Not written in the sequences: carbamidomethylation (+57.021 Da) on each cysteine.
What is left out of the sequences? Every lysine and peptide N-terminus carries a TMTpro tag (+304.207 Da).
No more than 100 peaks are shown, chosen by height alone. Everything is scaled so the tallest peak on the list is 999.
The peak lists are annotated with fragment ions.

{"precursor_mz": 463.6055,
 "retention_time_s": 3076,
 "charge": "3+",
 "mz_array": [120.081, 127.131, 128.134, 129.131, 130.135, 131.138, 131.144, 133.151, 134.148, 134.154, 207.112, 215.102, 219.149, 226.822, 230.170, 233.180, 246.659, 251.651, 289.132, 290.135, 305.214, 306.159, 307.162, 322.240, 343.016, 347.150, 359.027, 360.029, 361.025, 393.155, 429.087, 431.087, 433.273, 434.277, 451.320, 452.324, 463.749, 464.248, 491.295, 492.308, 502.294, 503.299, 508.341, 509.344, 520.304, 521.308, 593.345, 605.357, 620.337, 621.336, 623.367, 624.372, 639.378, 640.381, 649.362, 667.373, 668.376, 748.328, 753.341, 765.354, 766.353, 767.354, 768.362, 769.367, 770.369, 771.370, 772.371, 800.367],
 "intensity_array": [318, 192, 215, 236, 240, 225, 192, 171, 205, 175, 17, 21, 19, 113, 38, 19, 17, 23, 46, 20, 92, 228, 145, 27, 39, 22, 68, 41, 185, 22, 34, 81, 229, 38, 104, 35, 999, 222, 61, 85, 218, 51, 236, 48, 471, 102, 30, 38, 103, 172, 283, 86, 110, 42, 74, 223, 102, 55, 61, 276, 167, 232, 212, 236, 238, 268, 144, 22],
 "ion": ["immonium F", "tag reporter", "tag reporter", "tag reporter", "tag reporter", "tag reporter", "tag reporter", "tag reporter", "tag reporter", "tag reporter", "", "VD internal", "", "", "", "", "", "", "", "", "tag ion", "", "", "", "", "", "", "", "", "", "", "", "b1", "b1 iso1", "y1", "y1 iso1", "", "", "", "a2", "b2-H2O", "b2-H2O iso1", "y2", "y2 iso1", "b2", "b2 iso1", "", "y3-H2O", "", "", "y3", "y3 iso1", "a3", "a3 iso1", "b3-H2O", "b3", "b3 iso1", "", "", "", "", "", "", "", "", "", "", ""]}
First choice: QSFVDGK
Est. probability: 98%
PTMs: only the fixed ones
Formula: C50[13C]14H103N11[15N]4O18
Theoretical neutral mass: 1387.7957 Da
Precursor mass error: -0.7 ppm
Explained intensity: 51%
Bonds covered: 6 of 6
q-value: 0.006
Order not shown by the fragments: none

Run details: Digestion was done with trypsin. Spectra from Orbitrap Fusion Lumos.